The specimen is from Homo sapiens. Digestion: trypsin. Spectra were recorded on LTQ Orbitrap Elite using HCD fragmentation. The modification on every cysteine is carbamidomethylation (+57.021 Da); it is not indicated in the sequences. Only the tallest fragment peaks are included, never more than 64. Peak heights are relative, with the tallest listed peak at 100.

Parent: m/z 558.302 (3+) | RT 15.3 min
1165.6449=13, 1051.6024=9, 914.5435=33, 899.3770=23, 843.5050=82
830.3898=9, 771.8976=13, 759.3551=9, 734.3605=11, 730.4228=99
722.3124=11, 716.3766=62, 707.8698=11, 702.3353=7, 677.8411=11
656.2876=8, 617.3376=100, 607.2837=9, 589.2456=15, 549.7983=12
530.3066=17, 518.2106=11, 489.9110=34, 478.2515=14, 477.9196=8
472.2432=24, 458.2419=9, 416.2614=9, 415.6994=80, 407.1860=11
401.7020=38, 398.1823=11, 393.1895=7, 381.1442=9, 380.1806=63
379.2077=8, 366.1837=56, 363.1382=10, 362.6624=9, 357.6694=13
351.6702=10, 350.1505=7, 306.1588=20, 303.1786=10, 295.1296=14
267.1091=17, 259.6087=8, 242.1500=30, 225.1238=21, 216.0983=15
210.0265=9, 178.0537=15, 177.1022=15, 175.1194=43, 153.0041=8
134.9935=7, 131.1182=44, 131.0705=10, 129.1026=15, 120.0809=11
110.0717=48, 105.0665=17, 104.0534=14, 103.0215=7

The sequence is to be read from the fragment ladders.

Precursor: m/z 558.302; charge: 3+; neutral mass: 1671.884 Da.

The y series is read from the C-terminus and starts from water plus a proton (19.018):
y1 175.1194: +156.1016 = R
y2 303.1786: +128.0592 = Q
y3 416.2614: +113.0828 = L/I
y4 530.3066: +114.0452 = N
y5 617.3376: +87.0310 = S
y6 730.4228: +113.0852 = L/I
y7 843.5050: +113.0822 = L/I
y8 914.5435: +71.0385 = A
y9 1051.6024: +137.0589 = H
y10 1165.6449: +114.0425 = N
From the last y ion to the whole peptide (MH+): 507.25 = a gap that this step does not resolve

b series from the N-terminal end, starting value H+ (1.007):
b2 242.1500: +241.1427 = a gap, perhaps L/I + Q
b3 379.2077: +137.0577 = H
b(n) 759.3551: +380.1474 = a gap that this step does not resolve
b(n) 830.3898: +71.0347 = A

b 379.2077 plus y 1165.6449 differs from the neutral mass plus two protons by 129.05 = E

Together the steps give [241.1427]HENHALLSNLQR, with each open stretch written as its mass. Read L as L or I.

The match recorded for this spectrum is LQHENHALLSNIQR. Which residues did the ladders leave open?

The gap of 241.1427 is LQ, calculated 241.143.
Total: 1671.881 Da calculated, 1671.884 Da from the precursor.

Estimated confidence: near certain, 99%
Annotation: Imm-H 110.0717; y(1) 175.1194; b(2)-NH3 225.1238; b(2) 242.1500; int. HE 267.1091; y(2) 303.1786; b(3) 379.2077; b(6)++ 380.1806; b(7)-NH3++ 407.1860; b(7)++ 415.6994; y(3) 416.2614; b(8)++ 472.2432; y(12)+++ 477.9196; y(12)+++ isotope 478.2515; int. HENH 518.2106; y(4) 530.3066; y(5) 617.3376; y(12)-NH3++ 707.8698; y(12)++ 716.3766; y(6) 730.4228; b(6) 759.3551; y(13)-NH3++ 771.8976; b(7) 830.3898; y(7) 843.5050; y(8) 914.5435; y(9) 1051.6024; y(10) 1165.6449